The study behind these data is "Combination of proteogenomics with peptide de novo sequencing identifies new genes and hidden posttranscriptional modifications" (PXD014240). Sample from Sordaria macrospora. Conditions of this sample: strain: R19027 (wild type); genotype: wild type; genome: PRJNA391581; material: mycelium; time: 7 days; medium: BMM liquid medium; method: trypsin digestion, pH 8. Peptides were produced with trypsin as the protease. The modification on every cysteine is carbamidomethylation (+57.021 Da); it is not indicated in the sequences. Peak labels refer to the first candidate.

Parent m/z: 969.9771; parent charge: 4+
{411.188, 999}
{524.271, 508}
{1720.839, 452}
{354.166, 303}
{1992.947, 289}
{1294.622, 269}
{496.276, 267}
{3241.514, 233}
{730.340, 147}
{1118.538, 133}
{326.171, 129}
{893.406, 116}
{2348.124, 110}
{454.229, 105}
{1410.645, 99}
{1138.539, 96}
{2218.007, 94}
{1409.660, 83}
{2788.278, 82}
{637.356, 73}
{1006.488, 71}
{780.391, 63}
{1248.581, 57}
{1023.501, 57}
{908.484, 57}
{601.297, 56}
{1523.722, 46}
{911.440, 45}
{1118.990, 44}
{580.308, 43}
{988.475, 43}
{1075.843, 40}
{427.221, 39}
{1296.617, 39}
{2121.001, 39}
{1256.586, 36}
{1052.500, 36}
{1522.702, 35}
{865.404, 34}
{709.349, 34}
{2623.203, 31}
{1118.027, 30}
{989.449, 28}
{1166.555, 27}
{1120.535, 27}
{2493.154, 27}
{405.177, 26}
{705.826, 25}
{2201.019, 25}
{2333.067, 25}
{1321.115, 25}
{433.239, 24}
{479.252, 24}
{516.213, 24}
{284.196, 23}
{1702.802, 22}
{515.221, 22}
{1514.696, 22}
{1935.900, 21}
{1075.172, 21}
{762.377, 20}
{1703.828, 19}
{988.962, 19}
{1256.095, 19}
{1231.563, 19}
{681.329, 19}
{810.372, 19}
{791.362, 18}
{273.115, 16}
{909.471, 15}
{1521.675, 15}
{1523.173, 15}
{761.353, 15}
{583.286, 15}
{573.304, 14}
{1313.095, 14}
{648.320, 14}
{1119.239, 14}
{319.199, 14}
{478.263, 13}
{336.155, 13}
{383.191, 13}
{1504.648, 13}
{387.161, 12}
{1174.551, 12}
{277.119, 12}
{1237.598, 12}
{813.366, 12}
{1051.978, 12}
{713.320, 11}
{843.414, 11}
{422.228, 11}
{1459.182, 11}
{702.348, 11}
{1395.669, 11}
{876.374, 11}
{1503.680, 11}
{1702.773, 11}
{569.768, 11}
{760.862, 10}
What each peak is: 319.199 is y3+ | 433.239 is y4+ | 580.308 is y5+ | 709.349 is y6+ | 780.391 is y7+ | 908.484 is y8+ | 1023.501 is y9+ | 1138.539 is y10+ | 569.768 is y10++ | 1237.598 is y11+ | 1294.622 is y12+ | 1409.660 is y13+ | 1720.839 is y16+ | 911.440 is y17++ | 1935.900 is y18+ | 1992.947 is y19+ | 2121.001 is y20+ | 1118.027 is y21++ | 2348.124 is y22+ | 1174.551 is y22++ | 1256.095 is y23++ | 1522.702 is y27++ | 1118.538 is y30+++ | 354.166 is b3+ | 411.188 is b4+ | 524.271 is b5+ | 637.356 is b6+ | 762.377 is y7-H2O+ | 1006.488 is y9-NH3+ | 1120.535 is y10-H2O+ | 1702.802 is y16-H2O+ | 1703.828 is y16-NH3+ | 988.475 is y19-NH3++ | 1052.500 is y20-NH3++ | 2218.007 is y21-NH3+ | 2493.154 is y23-H2O+ | 2623.203 is y24-NH3+ | 336.155 is b3-H2O+ | 326.171 is a3+ | 383.191 is a4+ | 496.276 is a5+ | 277.119 is int(FE) | 284.196 is int(LGL) | 405.177 is int(EQF) | 454.229 is int(PVEQ) | 601.297 is int(PVEQF) | 730.340 is int(PVEQFE) | 1256.586 is y23++ 13C
Plausible peptides:
1) (pyro)-QELGLLPVEQFEYLNQGNTPTIDGVDDKAEFNATK 99%
Mods: cyclisation to pyroglutamate on the N-terminus | Precursor error: +1.3 ppm | Matched intensity: 77% | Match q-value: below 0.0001 | Organism: Sordaria macrospora | Neutral mass: 3875.879 Da | Order not shown by the fragments: Q1-L3, P7-V8, E9-E12, P20-I22, A33-K35